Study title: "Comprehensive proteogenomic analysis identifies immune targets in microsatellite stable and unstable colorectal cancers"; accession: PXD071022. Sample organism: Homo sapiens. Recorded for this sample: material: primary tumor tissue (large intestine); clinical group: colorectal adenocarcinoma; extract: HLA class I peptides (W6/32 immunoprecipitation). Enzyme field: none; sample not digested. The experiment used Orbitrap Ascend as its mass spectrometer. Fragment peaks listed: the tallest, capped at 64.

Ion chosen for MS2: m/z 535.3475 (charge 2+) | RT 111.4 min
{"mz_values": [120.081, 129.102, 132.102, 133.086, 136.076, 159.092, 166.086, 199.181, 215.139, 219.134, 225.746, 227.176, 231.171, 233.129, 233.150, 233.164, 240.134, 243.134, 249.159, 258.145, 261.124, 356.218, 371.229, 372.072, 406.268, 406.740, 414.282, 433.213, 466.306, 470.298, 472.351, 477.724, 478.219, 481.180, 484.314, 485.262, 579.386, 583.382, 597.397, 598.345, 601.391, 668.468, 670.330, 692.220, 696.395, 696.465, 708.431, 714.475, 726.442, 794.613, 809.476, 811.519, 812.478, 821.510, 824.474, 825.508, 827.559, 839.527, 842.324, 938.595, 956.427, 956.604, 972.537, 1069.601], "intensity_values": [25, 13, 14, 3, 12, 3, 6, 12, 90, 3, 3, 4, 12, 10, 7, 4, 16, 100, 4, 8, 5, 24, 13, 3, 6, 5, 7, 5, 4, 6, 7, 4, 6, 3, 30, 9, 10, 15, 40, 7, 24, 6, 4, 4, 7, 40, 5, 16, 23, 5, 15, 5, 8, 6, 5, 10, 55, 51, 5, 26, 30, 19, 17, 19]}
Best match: IELLEKIVL - 99%
PTMs: none; Formula: C51H92N10O14; Monoisotopic mass: 1068.6794 Da; Precursor error: +0.9 ppm; Observed mass: 1068.680 Da; Order not fixed by the main ion series: none
Labelled peaks:
132.102 → y1
199.181 → int LL-CO
215.139 → a2
227.176 → int LL
231.171 → y2
240.134 → int EK-H2O
243.134 → b2
258.145 → int EK
356.218 → b3
371.229 → int LEK
414.282 → y7(2+)
470.298 → y8-NH3(2+)
472.351 → y4
484.314 → int LLEK
485.262 → int ELLE
583.382 → y5-H2O
598.345 → b5
601.391 → y5
696.465 → y6-H2O
708.431 → b6-H2O
714.475 → y6
726.442 → b6
821.510 → b7-H2O
827.559 → y7
839.527 → b7
938.595 → b8
956.604 → y8